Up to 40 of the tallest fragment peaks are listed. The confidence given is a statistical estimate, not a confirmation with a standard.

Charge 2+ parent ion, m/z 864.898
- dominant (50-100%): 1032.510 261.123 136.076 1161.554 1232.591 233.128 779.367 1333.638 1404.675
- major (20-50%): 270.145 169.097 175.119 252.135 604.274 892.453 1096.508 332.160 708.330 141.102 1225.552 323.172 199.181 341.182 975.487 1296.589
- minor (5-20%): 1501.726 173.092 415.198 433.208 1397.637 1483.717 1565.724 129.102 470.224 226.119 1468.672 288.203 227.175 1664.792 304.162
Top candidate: YPATAEGM(+15.99)IASW(+31.99)VER
Confidence in the match: 85%
Other candidates: another sequence or form - 15%
Formula: C75H113N19O26S
Bonds covered: 11 of 14
Order not fixed by the main ion series: G7-M8, S11-V13
Annotated peaks:
- y1, 175.119
- y2, 304.162
- y5, 708.330
- y6, 779.367
- y7, 892.453
- y9, 1096.508
- y10, 1225.552
- y11, 1296.589
- y12, 1397.637
- y13, 1468.672
- y14, 1565.724
- b2, 261.123
- b3, 332.160
- b4, 433.208
- y4-NH3, 604.274
- y8-CH4SO, 975.487
- y9-CH4SO, 1032.510
- y10-CH4SO, 1161.554
- y11-CH4SO, 1232.591
- y12-CH4SO, 1333.638
- y13-CH4SO, 1404.675
- y14-CH4SO, 1501.726
- b4-H2O, 415.198
- a2, 233.128
- int PA-CO, 141.102
- int PA, 169.097
- int AT, 173.092
- int PAT-H2O, 252.135
- int PAT, 270.145
- int PATA, 341.182
- int PATAE, 470.224
- imm. Y, 136.076

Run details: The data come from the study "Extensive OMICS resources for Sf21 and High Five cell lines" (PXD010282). Species listed for the study: Spodoptera frugiperda and Trichoplusia ni. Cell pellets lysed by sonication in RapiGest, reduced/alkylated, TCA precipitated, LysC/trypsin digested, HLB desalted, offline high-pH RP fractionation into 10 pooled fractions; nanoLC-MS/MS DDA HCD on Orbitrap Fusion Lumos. Sample conditions: strain: Sf21; material: cells; extract: tryptic peptides, high pH reversed-phase prefractionated; method: MaxQuant Andromeda peak list, HCD FTMS. Proteins were proteolysed with trypsin. The peak lists were processed by MaxQuant, which moves fragments of known charge to their 1+ m/z.